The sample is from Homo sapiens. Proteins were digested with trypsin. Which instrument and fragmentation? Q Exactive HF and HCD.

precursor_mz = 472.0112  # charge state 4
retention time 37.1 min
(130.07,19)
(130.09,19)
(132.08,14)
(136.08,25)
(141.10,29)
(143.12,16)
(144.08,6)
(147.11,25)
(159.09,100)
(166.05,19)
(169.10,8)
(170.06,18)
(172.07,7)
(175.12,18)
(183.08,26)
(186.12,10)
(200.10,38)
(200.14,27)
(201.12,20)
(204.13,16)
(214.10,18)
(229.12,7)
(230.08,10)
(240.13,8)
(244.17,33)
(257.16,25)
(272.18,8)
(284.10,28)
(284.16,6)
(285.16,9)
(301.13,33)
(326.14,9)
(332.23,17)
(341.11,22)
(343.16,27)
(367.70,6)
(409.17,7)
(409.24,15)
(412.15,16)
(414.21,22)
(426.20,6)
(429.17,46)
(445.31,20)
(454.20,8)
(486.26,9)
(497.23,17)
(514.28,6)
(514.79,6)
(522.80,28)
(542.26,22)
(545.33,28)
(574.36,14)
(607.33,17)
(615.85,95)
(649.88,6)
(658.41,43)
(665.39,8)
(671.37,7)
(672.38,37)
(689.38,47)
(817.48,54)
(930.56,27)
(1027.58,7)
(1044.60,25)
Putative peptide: AQNDLIWNIKDELK[+57.0215]K, likely; or AQNDLIWNIKDELKK[+57.0215], long shot
Observed mass: 1884.016 Da
Identified fragments (top candidate):
(130.07,19) ?
(130.09,19) y1-NH3
(132.08,14) ?
(136.08,25) ?
(141.10,29) ?
(143.12,16) ?
(144.08,6) ?
(147.11,25) y1
(159.09,100) imm. W
(166.05,19) ?
(169.10,8) ?
(170.06,18) ?
(172.07,7) ?
(175.12,18) ?
(183.08,26) b2-NH3
(186.12,10) ?
(200.10,38) b2
(200.14,27) ?
(201.12,20) int DL-CO
(204.13,16) ?
(214.10,18) ?
(229.12,7) int DL
(230.08,10) int ND
(240.13,8) ?
(244.17,33) ?
(257.16,25) ?
(272.18,8) ?
(284.10,28) ?
(284.16,6) ?
(285.16,9) ?
(301.13,33) int WN
(326.14,9) ?
(332.23,17) y2
(341.11,22) ?
(343.16,27) int NDL
(367.70,6) ?
(409.17,7) ?
(409.24,15) y6^2+
(412.15,16) b4-NH3
(414.21,22) ?
(426.20,6) ?
(429.17,46) b4
(445.31,20) y3
(454.20,8) ?
(486.26,9) int IKDE
(497.23,17) ?
(514.28,6) ?
(514.79,6) ?
(522.80,28) y8^2+
(542.26,22) b5
(545.33,28) ?
(574.36,14) y4
(607.33,17) y9-NH3^2+
(615.85,95) y9^2+
(649.88,6) ?
(658.41,43) ?
(665.39,8) ?
(671.37,7) y5-H2O
(672.38,37) y10^2+
(689.38,47) y5
(817.48,54) y6
(930.56,27) y7
(1027.58,7) y8-NH3
(1044.60,25) y8